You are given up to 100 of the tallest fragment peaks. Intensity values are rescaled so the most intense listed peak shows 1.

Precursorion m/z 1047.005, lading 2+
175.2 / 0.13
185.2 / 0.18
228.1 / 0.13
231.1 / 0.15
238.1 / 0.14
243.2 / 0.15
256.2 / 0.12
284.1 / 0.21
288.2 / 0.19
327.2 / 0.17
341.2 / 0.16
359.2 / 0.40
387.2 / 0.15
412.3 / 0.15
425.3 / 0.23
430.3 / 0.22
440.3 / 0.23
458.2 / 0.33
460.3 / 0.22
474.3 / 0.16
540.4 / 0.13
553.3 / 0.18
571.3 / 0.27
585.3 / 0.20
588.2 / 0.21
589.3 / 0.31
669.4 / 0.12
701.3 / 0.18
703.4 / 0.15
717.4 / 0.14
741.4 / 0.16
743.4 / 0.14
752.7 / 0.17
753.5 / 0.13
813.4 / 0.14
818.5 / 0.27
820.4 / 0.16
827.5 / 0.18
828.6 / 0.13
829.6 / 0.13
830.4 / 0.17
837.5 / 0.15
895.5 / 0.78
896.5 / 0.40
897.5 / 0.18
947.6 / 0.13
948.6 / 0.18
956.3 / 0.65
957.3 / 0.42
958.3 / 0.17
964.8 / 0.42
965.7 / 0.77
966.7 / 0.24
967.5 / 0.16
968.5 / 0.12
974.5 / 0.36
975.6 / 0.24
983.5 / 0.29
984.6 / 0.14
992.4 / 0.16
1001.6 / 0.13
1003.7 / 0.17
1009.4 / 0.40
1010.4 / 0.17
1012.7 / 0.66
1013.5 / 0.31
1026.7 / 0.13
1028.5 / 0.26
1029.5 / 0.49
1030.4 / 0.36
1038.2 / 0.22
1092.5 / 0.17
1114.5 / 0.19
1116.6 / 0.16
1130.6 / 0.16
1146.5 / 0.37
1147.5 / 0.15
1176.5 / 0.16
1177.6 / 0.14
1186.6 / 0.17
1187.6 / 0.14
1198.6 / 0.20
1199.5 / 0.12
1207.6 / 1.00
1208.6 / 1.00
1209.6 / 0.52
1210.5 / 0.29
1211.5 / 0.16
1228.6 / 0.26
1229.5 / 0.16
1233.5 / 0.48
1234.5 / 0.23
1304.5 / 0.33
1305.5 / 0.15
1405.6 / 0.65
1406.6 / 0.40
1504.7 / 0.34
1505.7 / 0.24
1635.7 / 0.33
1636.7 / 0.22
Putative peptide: STIGVMVTASHNPEEDNGVK[Label:13C(6)15N(2)] (0.99)
Formula: C80[13C]6H141N23[15N]2O33S
Theoretical neutral mass: 2091.9986 Da
Share of listed intensity explained: 37%
Backbone bonds with an ion: 12 of 19
Source protein: Phosphoacetylglucosamine mutase (PGM3, O95394)
Protein positions: 55-74
Organism: Homo sapiens
Precursor neutral mass: 2091.995 Da
Labelled peaks: 284.1 [b3-H2O] | 341.2 [b4-H2O] | 359.2 [b4] | 425.3 [y4] | 430.3 [a5] | 440.3 [b5-H2O] | 458.2 [b5] | 571.3 [b6-H2O] | 589.3 [b6] | 669.4 [y6] | 703.4 [y13²⁺] | 818.5 [y15²⁺] | 895.5 [y8] | 896.5 [y8+i] | 947.6 [b10] | 992.4 [y9-NH3] | 1003.7 [y19²⁺] | 1009.4 [y9] | 1010.4 [y9+i] | 1038.2 [precursor-H2O²⁺] | 1146.5 [y10] | 1147.5 [y10+i] | 1198.6 [b12] | 1199.5 [b12+i] | 1233.5 [y11] | 1234.5 [y11+i] | 1304.5 [y12] | 1305.5 [y12+i] | 1405.6 [y13] | 1406.6 [y13+i] | 1504.7 [y14] | 1505.7 [y14+i] | 1635.7 [y15] | 1636.7 [y15+i]

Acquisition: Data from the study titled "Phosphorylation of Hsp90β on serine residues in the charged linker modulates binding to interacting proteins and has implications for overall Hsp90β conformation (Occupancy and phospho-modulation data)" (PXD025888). Source species: Homo sapiens. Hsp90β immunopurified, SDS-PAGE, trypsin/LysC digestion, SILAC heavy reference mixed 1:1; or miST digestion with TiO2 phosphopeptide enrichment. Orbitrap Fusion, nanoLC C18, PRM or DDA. Spectra were acquired on Orbitrap Fusion. Fragments were measured at unit resolution, so match them within 0.5 m/z.